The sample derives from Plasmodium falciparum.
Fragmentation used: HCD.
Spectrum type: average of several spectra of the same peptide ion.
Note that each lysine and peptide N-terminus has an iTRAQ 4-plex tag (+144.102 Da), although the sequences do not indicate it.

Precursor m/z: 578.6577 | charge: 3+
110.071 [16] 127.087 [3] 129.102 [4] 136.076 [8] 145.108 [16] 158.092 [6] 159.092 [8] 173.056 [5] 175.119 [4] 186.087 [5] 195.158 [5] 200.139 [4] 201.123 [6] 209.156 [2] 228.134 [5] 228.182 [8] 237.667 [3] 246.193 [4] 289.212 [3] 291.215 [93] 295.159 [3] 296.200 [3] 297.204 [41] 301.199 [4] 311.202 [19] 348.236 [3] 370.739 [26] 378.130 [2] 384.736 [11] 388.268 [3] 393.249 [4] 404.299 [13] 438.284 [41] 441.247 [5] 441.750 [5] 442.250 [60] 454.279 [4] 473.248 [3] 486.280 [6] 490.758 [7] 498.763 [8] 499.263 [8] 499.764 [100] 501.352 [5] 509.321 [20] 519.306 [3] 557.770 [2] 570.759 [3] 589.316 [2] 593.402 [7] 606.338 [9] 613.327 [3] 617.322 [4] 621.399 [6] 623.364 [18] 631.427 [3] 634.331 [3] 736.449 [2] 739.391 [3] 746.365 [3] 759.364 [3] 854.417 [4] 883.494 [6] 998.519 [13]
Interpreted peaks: [(291.215, "y(1) +K"), (438.284, "y(2) +F"), (509.321, "y(3) +A"), (623.364, "y(4) +N"), (736.449, "y(5) +I"), (209.156, "b(1)(2+) +K"), (237.667, "b(2)(2+) +G"), (621.399, "b(3) +F"), (311.202, "b(3)(2+)"), (384.736, "b(4)(2+) +F"), (883.494, "b(5) +D"), (442.250, "b(5)(2+)"), (998.519, "b(6) +D"), (499.764, "b(6)(2+)"), (613.327, "b(8)(2+) +IN"), (606.338, "y(4)-17"), (490.758, "b(6)-18(2+)"), (593.402, "a(3)"), (158.092, "internal NA-28"), (186.087, "internal NA"), (200.139, "internal IN-28"), (228.134, "internal IN"), (378.130, "internal FDD"), (145.108, "whole tag")]
Peptide call: KGFFDDINAFK - firm
Modifications: only the fixed ones; Matched intensity: 65%